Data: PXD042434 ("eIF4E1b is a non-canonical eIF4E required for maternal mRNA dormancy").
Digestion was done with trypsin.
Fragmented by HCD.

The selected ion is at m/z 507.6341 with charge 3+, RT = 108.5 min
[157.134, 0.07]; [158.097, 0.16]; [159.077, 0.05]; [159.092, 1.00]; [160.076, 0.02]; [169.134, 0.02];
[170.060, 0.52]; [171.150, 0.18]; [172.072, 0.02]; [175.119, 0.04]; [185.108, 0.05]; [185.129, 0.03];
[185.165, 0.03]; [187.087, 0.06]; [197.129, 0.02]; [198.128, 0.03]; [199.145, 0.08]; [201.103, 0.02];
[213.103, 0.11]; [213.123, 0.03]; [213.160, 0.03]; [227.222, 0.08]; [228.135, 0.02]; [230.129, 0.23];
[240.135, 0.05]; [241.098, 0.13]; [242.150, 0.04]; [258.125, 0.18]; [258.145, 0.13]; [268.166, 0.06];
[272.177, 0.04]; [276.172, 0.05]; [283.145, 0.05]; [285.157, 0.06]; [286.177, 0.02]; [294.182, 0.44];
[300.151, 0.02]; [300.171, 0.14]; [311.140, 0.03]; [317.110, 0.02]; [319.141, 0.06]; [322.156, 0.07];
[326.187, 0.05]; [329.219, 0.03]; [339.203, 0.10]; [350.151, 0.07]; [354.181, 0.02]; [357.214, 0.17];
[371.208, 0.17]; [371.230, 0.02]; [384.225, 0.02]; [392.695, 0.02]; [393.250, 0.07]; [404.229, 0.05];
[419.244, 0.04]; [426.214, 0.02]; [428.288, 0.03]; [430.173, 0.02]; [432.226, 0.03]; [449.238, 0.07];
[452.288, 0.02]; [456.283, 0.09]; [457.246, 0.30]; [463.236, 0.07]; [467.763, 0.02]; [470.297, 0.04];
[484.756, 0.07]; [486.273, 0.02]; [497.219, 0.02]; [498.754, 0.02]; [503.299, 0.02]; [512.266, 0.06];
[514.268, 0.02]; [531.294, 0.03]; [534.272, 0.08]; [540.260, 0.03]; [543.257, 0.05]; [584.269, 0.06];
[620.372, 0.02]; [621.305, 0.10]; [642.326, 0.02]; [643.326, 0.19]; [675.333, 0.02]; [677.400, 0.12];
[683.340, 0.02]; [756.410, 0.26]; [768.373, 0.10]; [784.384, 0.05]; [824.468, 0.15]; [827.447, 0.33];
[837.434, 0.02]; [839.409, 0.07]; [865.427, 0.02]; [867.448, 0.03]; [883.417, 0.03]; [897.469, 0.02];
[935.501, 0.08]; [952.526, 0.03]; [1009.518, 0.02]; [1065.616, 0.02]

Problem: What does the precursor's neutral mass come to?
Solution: Using (m/z − 1.00728) × 3, the mass is 1519.880 Da.

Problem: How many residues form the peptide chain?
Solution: 14 residues.

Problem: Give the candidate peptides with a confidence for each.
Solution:
1. VVSAVLQFGNIVFK - 99%

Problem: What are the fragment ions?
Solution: 294.182 (y(2)) | 393.250 (y(3)) | 197.129 (y(3)²⁺) | 620.372 (y(5)) | 677.400 (y(6)) | 339.203 (y(6)²⁺) | 824.468 (y(7)) | 952.526 (y(8)) | 1065.616 (y(9)) | 199.145 (b(2)) | 286.177 (b(3)) | 357.214 (b(4)) | 456.283 (b(5)) | 276.172 (y(2)-H2O) | 404.229 (y(7)-NH3²⁺) | 935.501 (y(8)-NH3) | 268.166 (b(3)-H2O) | 171.150 (a(2)) | 329.219 (a(4)) | 428.288 (a(5)) | 240.135 (int(VSA-H2O)) | 258.145 (int(VSA)) | 285.157 (int(GNI)) | 319.141 (int(FGN)) | 371.230 (int(SAVL)) | 384.225 (int(GNIV)) | 432.226 (int(FGNI))
Probable second peptide in the scan: SNDPVAVAFSDMLR (3+), giving 175.119 (y(1)) | 317.110 (b(3)) | 419.244 (y(3)) | 534.272 (y(4)) | 584.269 (b(6)) | 621.305 (y(5)) | 683.340 (b(7)) | 768.373 (y(6)) | 839.409 (y(7)) | 1009.518 (y(9))